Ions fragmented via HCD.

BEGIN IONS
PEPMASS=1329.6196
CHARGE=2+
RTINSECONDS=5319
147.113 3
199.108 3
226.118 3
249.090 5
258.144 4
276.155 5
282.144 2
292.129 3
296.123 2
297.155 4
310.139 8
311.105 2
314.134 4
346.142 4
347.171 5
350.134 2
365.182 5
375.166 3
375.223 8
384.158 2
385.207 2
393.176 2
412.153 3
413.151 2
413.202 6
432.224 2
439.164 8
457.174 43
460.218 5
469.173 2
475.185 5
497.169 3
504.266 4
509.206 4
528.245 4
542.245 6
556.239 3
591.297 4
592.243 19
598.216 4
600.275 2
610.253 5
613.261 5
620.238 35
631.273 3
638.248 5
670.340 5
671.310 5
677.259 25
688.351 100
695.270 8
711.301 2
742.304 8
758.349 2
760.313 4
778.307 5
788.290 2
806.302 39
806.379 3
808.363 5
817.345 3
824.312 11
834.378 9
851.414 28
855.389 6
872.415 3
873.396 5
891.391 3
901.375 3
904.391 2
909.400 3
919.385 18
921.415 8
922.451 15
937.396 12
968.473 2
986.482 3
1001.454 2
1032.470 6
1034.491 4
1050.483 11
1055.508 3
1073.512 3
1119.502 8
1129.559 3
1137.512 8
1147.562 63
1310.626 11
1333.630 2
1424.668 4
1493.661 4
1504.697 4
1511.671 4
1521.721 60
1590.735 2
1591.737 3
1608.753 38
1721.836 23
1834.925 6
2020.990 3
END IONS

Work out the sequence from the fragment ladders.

With a charge of 2+, the precursor at m/z 1329.6196 amounts to 2657.225 Da as a neutral molecule.

Reading from the C-terminal end, the y series starts at water plus a proton (19.018):
y1 147.113: +128.095 = K
y2 276.155: +129.042 = E
y3 375.223: +99.068 = V
y4 504.266: +129.043 = E
y5 591.297: +87.031 = S
y6 688.351: +97.054 = P
y7 851.414: +163.063 = Y
y8 922.451: +71.037 = A
y10 1147.562: +225.111 = maybe P + Q; order not shown
y11 1310.626: +163.064 = Y
y12 1424.668: +114.042 = N
y13 1521.721: +97.053 = P
y15 1721.836: +200.115 = maybe L/I + S, or T + V; order not shown
y16 1834.925: +113.089 = L/I
y(n) 2020.990: +186.065 = maybe W, or A + D, or E + G; order not shown
From the last y ion to the intact peptide (MH+): 637.24 = a stretch that the mass alone does not identify

Here is the b series, read from the N-terminus and starting from a proton (1.007):
b(n) 475.185: +474.178 = a stretch that the mass alone does not identify
b(n) 638.248: +163.063 = Y
b(n) 695.270: +57.022 = G
b(n) 824.312: +129.042 = E
b(n) 937.396: +113.084 = L/I
b(n) 1050.483: +113.087 = L/I
b(n) 1137.512: +87.029 = S
b(n) 1511.671: +374.159 = a stretch that the mass alone does not identify

Combined: <gap 474.178>YGELLSPNY<gap 225.111>AYPSEVEK. These steps give only the mass of each gap. L = Leu or Ile.

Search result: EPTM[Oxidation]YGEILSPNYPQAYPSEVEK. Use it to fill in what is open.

Gap 474.178 -> EPTM[Oxidation] (474.178)
Gap 225.111 -> PQ (225.111)
Total: 2657.221 Da calculated, 2657.225 Da from the precursor.

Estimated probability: 0.99
Peak assignments: 688.351 y6, 1147.562 y10, 1521.721 y13, 457.174 b4-H2O, 806.302 b7-H2O, 620.238 b5-H2O, 851.414 y7, 677.259 b6-H2O, 1721.836 y15, 919.385 b8-H2O, 922.451 y8, 937.396 b8, 824.312 b7, 1050.483 b9, 1310.626 y11, 310.139 b3-H2O, 695.270 b6, 1119.502 b10-H2O, 375.223 y3, 1137.512 b10, 1834.925 y16, 542.245 internal-PSEVE, 413.202 internal-PSEV, 1032.470 b9-H2O, 249.090 internal-TM[Oxidation], 638.248 b5, 670.340 y6-H2O, 610.253 a5, 460.218 internal-YPQA, 873.396 b8-CH4SO, 276.155 y2, 475.185 b4, 671.310 internal-PNYPQA, 314.134 internal-PSE, 591.297 y5, 1424.668 y12, 509.206 internal-PTM[Oxidation]Y, 1504.697 y13-NH3, 346.142 internal-PTM[Oxidation], 258.144 y2-H2O, 1493.661 b13-H2O, 297.155 internal-PQA, 1511.671 b13, 504.266 y4, 760.313 b7-CH4SO, 375.166 internal-PNY, 1591.737 y14-NH3, 986.482 b9-CH4SO, 2020.990 y18, 412.153 internal-TM[Oxidation]Y, 497.169 internal-M[Oxidation]YGE, 199.108 a2, 909.400 a8, 631.273 b6-CH4SO, 147.113 y1, 226.118 internal-PQ, 1073.512 b10-CH4SO, 1129.559 y10-H2O, 350.134 internal-YGE, 469.173 internal-TM[Oxidation]YG, 311.105 internal-M[Oxidation]Y, 296.123 internal-PSE-H2O, 600.275 internal-PNYPQ